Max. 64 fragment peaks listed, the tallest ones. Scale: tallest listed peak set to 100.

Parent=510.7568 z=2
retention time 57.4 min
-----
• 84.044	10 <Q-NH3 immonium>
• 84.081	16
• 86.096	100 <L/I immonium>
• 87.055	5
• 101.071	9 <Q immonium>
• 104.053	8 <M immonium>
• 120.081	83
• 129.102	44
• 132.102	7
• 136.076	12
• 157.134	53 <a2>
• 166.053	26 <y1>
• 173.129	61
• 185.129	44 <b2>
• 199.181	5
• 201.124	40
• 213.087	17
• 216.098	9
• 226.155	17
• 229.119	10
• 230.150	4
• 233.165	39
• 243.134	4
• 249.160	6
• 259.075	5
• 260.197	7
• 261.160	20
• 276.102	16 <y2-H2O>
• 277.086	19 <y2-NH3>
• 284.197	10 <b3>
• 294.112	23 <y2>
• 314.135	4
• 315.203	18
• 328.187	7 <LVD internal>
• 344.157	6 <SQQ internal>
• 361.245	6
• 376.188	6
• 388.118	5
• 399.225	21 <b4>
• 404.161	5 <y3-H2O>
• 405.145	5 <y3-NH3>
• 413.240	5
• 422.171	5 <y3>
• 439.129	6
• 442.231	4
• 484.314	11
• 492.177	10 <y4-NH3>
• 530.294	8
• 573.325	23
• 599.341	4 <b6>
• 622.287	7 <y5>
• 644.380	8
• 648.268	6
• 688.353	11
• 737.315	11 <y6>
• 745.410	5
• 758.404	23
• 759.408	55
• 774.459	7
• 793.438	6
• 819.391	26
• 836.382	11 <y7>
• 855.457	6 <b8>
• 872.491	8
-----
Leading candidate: ALVDISQQM(ox) (confidence 0.99)
Elemental formula: C42H73N11O16S | Mass error: +3.2 ppm | Backbone bonds with an ion: 6 of 8 | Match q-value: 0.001 | Protein: Attractin (ATRN, O75882) | Residues: 1395-1403 | Neutral mass: 1019.499 Da | Residues whose order the peaks leave open: A1-L2, I5-S6
Likely interfering peptide: SLMDPDTKL [z=2] - 132.102 is y1, 201.124 is b2, 260.197 is y2, 361.245 is y3, 573.325 is y5, 688.353 is y6, 819.391 is y7

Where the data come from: This one is from Homo sapiens. Sample details: run type: fraction series; strain: SK-N-MC expressing HLA-A*02:01; material: cells; health: Ewing sarcoma; treatment: interferon gamma; dose: 100 IU/mL; time: 24 h; extract: HLA class I peptides (bb7.2 immunoprecipitation); fraction: 9. The spectra come from peptides that were not subjected to protease digestion. How were the spectra acquired? On Orbitrap Fusion, using HCD.